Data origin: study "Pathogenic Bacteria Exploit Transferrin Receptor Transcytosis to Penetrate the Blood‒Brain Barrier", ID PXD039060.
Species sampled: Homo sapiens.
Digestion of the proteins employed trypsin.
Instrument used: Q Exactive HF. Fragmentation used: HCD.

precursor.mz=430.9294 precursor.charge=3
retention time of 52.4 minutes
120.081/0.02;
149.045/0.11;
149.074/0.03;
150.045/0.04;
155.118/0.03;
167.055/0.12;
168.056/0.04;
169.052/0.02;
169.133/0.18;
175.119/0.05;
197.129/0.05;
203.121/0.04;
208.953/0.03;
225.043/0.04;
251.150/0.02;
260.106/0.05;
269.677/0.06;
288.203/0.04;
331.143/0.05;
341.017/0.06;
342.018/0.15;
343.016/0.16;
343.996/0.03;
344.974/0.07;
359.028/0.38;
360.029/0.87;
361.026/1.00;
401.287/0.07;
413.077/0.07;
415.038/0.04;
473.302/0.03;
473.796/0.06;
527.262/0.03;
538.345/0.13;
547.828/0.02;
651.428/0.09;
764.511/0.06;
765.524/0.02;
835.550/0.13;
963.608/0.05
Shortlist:
  PVMQALLHIIR (0.99)
Modified residues: none | Elemental formula: C59H103N17O13S | Calculated mass: 1289.7642 Da | Intensity explained: 24% | Bond coverage: 9 of 10 | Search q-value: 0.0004 | Source protein: Importin-7 (IPO7, O95373) | Residues: 541-551 | Residues the ladder does not order: P1-V2
Ion assignments:
y(1) 175.119
y(2) 288.203
y(3) 401.287
y(4) 538.345
y(4)^2 269.677
y(5) 651.428
y(6) 764.511
y(7) 835.550
y(8) 963.608
y(9)^2 547.828
b(2) 197.129
b(5) 527.262
y(8)-NH3^2 473.796
a(2) 169.133
internal MQA 331.143